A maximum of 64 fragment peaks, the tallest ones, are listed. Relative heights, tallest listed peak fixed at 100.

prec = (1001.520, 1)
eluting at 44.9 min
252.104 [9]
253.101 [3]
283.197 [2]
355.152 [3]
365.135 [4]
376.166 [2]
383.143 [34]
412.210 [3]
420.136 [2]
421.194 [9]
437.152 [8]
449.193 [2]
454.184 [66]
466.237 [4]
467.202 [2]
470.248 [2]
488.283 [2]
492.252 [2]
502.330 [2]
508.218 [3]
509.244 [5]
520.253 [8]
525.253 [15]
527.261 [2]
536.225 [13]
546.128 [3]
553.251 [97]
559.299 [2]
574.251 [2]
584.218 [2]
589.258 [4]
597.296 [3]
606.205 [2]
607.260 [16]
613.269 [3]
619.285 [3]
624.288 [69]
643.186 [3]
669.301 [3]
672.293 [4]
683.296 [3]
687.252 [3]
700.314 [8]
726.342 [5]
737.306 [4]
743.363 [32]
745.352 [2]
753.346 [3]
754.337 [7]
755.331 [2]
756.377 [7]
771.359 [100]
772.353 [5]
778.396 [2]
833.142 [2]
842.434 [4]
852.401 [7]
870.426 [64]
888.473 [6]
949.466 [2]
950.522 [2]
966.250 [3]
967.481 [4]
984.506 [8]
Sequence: NHMAVAFVL (99%)
Bond coverage: 7 of 8 | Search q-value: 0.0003 | Source protein: Cytochrome c oxidase subunit 6C (COX6C, P09669) | Position in protein: 21-29 | Organism: Homo sapiens | Neutral mass: 1000.513 Da | Residues the ladder does not order: N1-H2
Identified fragments: 771.36 -> b7+; 553.25 -> b5+; 624.29 -> b6+; 454.18 -> b4+; 870.43 -> b8+; 383.14 -> b3+; 743.36 -> a7+; 607.26 -> b6-NH3+; 525.25 -> a5+; 536.23 -> b5-NH3+; 252.10 -> b2+; 984.51 -> prec-NH3+; 437.15 -> b4-NH3+; 852.40 -> b8-H2O+; 754.34 -> b7-NH3+; 772.35 -> b7+ isotope; 842.43 -> a8+; 753.35 -> b7-H2O+; 355.15 -> a3+; 755.33 -> b7-NH3+ isotope

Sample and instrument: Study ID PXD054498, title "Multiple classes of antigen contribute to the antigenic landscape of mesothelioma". The sample originates from Homo sapiens. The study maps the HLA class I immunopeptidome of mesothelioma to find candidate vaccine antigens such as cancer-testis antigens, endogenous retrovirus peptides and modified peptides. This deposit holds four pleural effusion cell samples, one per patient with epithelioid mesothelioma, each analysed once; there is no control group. Protease: none. The experiment used Bruker Daltonics timsTOF series as its mass spectrometer.